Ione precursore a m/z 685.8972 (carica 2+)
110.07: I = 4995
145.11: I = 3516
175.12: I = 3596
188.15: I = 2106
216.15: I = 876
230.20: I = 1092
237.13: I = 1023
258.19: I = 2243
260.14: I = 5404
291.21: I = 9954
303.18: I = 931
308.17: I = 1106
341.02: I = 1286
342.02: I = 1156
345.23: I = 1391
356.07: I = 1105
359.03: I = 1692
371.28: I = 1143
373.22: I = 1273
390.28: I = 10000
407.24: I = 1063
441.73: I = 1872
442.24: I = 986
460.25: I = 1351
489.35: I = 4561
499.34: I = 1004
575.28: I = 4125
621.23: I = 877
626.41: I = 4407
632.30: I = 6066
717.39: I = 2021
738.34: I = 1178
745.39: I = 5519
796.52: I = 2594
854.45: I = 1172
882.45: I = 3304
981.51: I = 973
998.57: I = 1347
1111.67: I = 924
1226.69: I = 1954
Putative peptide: (+144.10)-DLSDGIHVVK(+144.10) [very high]
Formula: C55[13C]6H103N15[15N]2O18
Precursor error: -0.8 ppm
Intensity explained: 78%
Protein: Cytoskeleton-associated protein 4 (Ckap4, Q8BMK4)
Measured neutral mass: 1369.780 Da
Order taken from the database: none
Interpreted peaks: imm H at 110.07 | intact tag at 145.11 | internal-HV at 237.13 | b_1 at 260.14 | y_1 at 291.21 | internal-GIH at 308.17 | a_2 at 345.23 | b_2 at 373.22 | y_2 at 390.28 | internal-GIHV at 407.24 | b_7^2+ at 441.73 | b_3-H2O at 442.24 | b_3 at 460.25 | y_3 at 489.35 | b_4 at 575.28 | y_4 at 626.41 | b_5 at 632.30 | a_6 at 717.39 | b_6 at 745.39 | y_6 at 796.52 | a_7 at 854.45 | b_7 at 882.45 | b_8 at 981.51 | y_8 at 998.57 | y_9 at 1111.67

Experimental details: Sample from Mus musculus. Sample details: material: sperm; itraq mix: Cmtm4 knockout and wild type. Enzyme: trypsin. The experiment used Q Exactive as its mass spectrometer.